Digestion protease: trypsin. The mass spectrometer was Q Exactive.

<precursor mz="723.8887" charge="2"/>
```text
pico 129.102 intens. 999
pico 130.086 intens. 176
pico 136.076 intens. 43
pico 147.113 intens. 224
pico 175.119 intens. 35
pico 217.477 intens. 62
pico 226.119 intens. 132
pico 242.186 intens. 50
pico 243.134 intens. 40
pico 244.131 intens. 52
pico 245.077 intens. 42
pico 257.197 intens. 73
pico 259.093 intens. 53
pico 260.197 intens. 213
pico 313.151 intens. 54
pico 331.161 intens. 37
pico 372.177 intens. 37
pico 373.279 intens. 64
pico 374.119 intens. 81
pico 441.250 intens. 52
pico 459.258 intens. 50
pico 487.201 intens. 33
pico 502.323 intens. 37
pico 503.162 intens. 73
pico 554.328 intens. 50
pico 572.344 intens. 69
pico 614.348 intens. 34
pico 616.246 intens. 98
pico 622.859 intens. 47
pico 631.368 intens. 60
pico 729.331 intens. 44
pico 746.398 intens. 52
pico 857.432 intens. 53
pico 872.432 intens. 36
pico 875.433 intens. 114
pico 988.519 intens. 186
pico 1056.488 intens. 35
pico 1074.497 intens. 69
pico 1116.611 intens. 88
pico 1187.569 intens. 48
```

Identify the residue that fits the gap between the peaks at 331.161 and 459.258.
A difference of 128.097 is observed; it matches lysine (K), residue mass 128.095.

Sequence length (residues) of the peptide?
Number of residues: 12.

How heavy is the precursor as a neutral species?
The calculation (m/z − 1.00728) × 2 returns 1445.763 Da.

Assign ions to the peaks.
147.11 is y1 +K, 260.20 is y2 +L, 373.28 is y3 +I, 502.32 is y4 +E, 631.37 is y5 +E, 746.40 is y6 +D, 875.43 is y7 +E, 988.52 is y8 +I, 1116.61 is y9 +K, 622.86 is y10++ +K, 331.16 is b3 +SDK, 459.26 is b4 +K, 572.34 is b5 +I, 1074.50 is b9, 1187.57 is b10 +I, 129.10 is y1-H2O, 130.09 is y1-NH3, 242.19 is y2-H2O, 614.35 is y5-NH3, 857.43 is y7-H2O, 313.15 is b3-H2O, 441.25 is b4-H2O, 554.33 is b5-H2O, 1056.49 is b9-H2O, 243.13 is int. IE, 244.13 is int. DK, 245.08 is int. ED, 257.20 is int. KK, 259.09 is int. EE, 372.18 is int. EEI, 374.12 is int. EDE, 487.20 is int. IEDE, 503.16 is int. EDEE

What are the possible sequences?
SDKKIEDEEILK
How sure: confident
Lower-ranked matches: none found

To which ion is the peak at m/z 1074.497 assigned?
m/z 1074.497 corresponds to b9, i.e. the first 9 residues (SDKKIEDEE), charge 1+.

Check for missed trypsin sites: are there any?
2 missed, following K3 and K4.

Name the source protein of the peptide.
PHD-type domain-containing protein (CC77DRAFT_1033834, A0A177DDF2, Alternaria alternata), residues 598 to 609; number of other genes with the same peptide: 2.

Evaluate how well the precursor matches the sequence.
The error is +1.0 ppm relative to the theoretical m/z of 723.8879.